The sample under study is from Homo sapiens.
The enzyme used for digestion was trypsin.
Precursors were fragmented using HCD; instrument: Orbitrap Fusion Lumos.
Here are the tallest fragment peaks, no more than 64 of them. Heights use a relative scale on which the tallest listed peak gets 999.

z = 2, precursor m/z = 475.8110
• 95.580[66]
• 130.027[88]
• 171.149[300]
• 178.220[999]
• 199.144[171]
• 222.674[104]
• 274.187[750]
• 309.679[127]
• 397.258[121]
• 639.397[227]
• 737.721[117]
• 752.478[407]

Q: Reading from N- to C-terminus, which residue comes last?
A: Lysine (K)

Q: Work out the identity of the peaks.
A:
397.26  y3
639.40  y4
752.48  y5
199.14  b2
171.15  a2

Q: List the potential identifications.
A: VVLK(gg)HLK
Assignment confidence: 98%

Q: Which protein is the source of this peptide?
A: DNA-dependent protein kinase catalytic subunit (PRKDC, P78527), residues 829 to 835.